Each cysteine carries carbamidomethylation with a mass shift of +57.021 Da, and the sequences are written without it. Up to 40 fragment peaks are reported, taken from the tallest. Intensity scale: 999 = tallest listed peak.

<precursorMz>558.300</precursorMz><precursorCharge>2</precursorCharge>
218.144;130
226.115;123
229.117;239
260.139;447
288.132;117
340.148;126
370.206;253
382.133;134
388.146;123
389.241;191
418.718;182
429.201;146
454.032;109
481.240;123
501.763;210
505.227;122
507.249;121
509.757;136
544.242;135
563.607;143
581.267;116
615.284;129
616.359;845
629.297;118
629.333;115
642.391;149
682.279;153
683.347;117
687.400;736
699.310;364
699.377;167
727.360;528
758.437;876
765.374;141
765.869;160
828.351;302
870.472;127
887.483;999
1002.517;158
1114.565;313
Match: LDEAANLIEK
Confidence in the match: very strong
Mods: none; Chemical formula: C48H82N12O18; Theoretical neutral mass: 1114.5870 Da; Bonds covered: 6 of 9; Source protein: Phospholipid-transporting ATPase DRS2 (DRS2, P39524); Precursor neutral mass: 1114.585 Da
Ions assigned:
- 887.483: y8
- 758.437: y7
- 616.359: y5
- 687.400: y6
- 727.360: b7
- 370.206: int(AANL)
- 229.117: b2
- 501.763: y9 2+
- 389.241: y3
- 1002.517: y9
- 429.201: b4
- 870.472: y8-NH3
- 340.148: b3-H2O

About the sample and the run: The specimen is from Saccharomyces cerevisiae. Conditions of this sample: strain: BY4741; material: isolated vacuoles; genotype: wild type; time: stationary phase. The digest was prepared with trypsin.